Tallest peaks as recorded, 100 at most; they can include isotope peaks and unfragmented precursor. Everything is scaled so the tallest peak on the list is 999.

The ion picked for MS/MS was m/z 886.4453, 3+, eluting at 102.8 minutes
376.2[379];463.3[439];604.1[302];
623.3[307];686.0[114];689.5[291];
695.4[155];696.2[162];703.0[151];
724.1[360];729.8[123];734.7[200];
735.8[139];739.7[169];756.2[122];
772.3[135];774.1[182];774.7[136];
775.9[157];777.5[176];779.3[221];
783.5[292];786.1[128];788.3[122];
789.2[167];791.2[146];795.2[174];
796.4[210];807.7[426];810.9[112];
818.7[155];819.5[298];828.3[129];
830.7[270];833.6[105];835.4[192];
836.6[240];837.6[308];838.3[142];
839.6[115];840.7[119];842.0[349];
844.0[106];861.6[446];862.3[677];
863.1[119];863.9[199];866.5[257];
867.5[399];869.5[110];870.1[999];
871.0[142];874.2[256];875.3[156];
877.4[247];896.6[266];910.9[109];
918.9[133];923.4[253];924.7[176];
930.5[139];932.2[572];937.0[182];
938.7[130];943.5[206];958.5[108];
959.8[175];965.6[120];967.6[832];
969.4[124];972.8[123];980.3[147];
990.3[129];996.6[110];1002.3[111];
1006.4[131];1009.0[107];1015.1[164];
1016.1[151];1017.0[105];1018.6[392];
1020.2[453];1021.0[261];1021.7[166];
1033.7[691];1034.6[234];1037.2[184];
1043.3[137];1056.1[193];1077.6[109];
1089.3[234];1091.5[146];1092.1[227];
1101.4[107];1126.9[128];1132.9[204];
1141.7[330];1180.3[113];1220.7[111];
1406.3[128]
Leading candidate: [TMT6plex]-TSGSQDSQPS[Phospho]PLALLAATC[Carbamidomethyl]SK[TMT6plex] - 0.65; else [TMT6plex]-TSGS[Phospho]QDSQPSPLALLAATC[Carbamidomethyl]SK[TMT6plex] - 0.10; else [TMT6plex]-TS[Phospho]GSQDSQPSPLALLAATC[Carbamidomethyl]SK[TMT6plex] - 0.05
Fragment ions, taking the likeliest candidate: 376.2: y1, 463.3: y2, 623.3: y3, 724.1: y4, 783.5: b13 2+, 788.3: b6-NH3, 791.2: b14-H3PO4 2+, 795.2: y5, 819.5: y13 2+, 866.5: y6, 896.6: b15 2+, 932.2: b16 2+, 967.6: b17 2+, 1092.1: y18 2+, 1141.7: b20 2+

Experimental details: The sample was prepared from Homo sapiens. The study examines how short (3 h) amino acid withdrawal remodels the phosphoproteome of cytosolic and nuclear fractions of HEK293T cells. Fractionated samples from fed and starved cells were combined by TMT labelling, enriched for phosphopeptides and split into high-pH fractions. Experimental condition: strain: HEK293T; material: cells; extract: phosphopeptide enrichment (Fe-NTA); fraction: 1. Proteolysis was carried out with trypsin. The spectra come from Orbitrap Fusion Lumos, and fragmentation was by CID. Fragment tolerance: 0.5 m/z.